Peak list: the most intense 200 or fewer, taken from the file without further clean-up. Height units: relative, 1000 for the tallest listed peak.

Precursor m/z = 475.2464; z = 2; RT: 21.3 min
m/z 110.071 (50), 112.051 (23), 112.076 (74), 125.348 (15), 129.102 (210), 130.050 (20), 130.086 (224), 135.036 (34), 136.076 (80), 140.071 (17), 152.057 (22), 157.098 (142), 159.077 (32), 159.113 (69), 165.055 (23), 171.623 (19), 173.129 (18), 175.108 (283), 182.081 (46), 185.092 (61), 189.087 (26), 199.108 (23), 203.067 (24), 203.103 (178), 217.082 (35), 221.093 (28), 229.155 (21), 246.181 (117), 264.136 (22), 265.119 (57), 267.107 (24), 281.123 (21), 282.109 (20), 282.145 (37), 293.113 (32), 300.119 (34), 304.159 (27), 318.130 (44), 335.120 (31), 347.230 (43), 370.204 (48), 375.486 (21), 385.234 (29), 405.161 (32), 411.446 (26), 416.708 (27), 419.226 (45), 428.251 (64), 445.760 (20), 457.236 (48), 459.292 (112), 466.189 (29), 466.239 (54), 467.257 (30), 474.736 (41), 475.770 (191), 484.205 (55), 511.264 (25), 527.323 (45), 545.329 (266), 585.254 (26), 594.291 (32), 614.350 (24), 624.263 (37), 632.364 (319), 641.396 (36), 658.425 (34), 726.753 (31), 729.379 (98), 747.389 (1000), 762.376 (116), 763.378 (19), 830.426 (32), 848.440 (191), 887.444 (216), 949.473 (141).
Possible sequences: {"TTDSPTTKV": "confident, 99%"}
Formula: C39H68N10O17; Calculated monoisotopic mass: 948.4764 Da; Intensity explained: 53%; Bonds covered: 7 of 8; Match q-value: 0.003; Protein match: Inactive tyrosine-protein kinase PEAK1 (PEAK1, Q9H792); Neutral mass: 948.478 Da
Interpreted peaks:
mz,ion
175.108,a2
185.092,b2-H2O
189.087,int TD-CO
199.108,int PT
203.067,int DS
203.103,b2
217.082,int TD
229.155,y2-NH3
246.181,y2
300.119,b3-H2O
318.130,b3
347.230,y3
405.161,b4
416.708,b8++
428.251,int PTTK
466.239,precursor-H2O++
484.205,b5-H2O
527.323,y5-H2O
545.329,y5
585.254,b6-H2O
614.350,y6-H2O
632.364,y6
729.379,y7-H2O
747.389,y7
830.426,y8-H2O
848.440,y8

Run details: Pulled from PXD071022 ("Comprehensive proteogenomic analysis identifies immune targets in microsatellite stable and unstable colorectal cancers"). Material from Homo sapiens was analysed. Sample conditions: material: primary tumor tissue (large intestine); clinical group: colorectal adenocarcinoma; extract: HLA class I peptides (W6/32 immunoprecipitation). Digestion protocol: none (no protease). Acquisition instrument: Orbitrap Ascend.